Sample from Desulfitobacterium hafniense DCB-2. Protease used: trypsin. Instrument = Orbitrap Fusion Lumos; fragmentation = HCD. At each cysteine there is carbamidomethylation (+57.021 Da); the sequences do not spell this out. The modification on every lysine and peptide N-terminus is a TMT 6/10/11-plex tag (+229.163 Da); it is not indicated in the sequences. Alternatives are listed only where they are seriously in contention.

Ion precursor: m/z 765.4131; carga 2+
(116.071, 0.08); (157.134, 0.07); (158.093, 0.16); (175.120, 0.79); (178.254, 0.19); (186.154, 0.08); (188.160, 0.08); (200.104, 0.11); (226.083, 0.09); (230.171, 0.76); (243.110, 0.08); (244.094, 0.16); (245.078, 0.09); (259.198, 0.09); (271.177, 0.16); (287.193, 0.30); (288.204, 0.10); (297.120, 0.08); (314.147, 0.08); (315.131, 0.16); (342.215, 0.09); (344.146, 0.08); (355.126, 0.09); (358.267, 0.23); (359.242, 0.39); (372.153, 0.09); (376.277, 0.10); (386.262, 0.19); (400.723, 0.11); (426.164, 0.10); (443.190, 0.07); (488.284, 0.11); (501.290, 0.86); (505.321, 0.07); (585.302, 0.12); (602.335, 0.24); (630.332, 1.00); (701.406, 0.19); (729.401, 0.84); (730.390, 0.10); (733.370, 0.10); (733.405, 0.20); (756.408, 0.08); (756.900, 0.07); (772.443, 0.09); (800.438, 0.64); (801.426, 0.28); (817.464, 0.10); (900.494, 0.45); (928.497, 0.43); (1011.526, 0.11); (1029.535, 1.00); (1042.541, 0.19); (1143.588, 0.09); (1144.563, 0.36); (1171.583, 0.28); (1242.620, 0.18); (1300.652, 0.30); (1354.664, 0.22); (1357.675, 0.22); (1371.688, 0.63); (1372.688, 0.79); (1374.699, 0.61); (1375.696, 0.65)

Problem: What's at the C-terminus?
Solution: Residue: arginine (R).

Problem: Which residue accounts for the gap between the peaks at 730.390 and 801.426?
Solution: Here the gap is 71.036, a match for alanine (A) with its residue mass of 71.037.

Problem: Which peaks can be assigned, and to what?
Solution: 158.093 -> y1-NH3, 175.120 -> y1, 200.104 -> int(AQ), 226.083 -> int(NE-H2O), 230.171 -> cleaved tag, 243.110 -> int(QN), 244.094 -> int(NE), 245.078 -> int(DE), 259.198 -> a1, 271.177 -> y2-NH3, 287.193 -> b1, 288.204 -> y2, 297.120 -> int(NEA-H2O), 314.147 -> int(AQN), 315.131 -> int(NEA), 342.215 -> y3-NH3, 344.146 -> int(VDE), 358.267 -> a2, 359.242 -> y3, 372.153 -> int(QNE), 386.262 -> b2, 443.190 -> int(AQNE), 488.284 -> y4, 501.290 -> b3, 585.302 -> y5-NH3, 602.335 -> a4, 630.332 -> b4, 701.406 -> a5, 729.401 -> b5, 730.390 -> y6, 756.408 -> precursor-H2O 2+, 756.900 -> precursor-NH3 2+, 772.443 -> a6, 800.438 -> b6, 801.426 -> y7, 900.494 -> y8, 928.497 -> b7, 1011.526 -> y9-H2O, 1029.535 -> y9, 1042.541 -> b8, 1143.588 -> a9, 1144.563 -> y10, 1171.583 -> b9, 1242.620 -> b10

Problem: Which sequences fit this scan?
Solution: GVDEVAQNEALR
Chance of being right: 99%

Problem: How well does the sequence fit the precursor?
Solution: m/z (calc) = 765.4097; error = +4.5 ppm.

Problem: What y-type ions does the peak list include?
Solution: y1, y2, y3, y4, y6, y7, y8, y9 and y10.

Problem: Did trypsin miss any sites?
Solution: No, none.

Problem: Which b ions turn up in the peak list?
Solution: b1, b2, b3, b4, b5, b6, b7, b8, b9 and b10.